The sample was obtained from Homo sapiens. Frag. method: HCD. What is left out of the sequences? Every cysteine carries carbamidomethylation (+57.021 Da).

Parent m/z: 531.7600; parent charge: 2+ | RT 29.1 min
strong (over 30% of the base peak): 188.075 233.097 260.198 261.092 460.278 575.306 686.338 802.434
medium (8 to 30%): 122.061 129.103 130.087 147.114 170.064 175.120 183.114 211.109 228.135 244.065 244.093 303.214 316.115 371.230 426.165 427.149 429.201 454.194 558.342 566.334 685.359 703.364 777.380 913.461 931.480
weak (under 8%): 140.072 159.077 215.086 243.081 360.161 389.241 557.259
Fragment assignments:
m/z 129.103: y1-H2O
m/z 130.087: y1-NH3
m/z 147.114: y1
m/z 228.135: VQ internal
m/z 233.097: a2
m/z 243.081: b2-H2O
m/z 244.093: QD internal
m/z 260.198: y2
m/z 261.092: b2
m/z 316.115: DAE internal
m/z 360.161: b3
m/z 371.230: y3-H2O
m/z 389.241: y3
m/z 429.201: DAEL internal
m/z 460.278: y4
m/z 575.306: y5
m/z 685.359: y6-H2O
m/z 686.338: y6-NH3
m/z 703.364: y6
m/z 802.434: y7
m/z 913.461: y8-H2O
m/z 931.480: y8
Proposed sequence: MEVQDAELK - high
Mods: none | Calculated monoisotopic mass: 1061.5063 Da | Precursor error: -0.8 ppm | Backbone bonds with an ion: 8 of 8 | Protein match: Proliferation-associated protein 2G4 (PA2G4, Q9UQ80)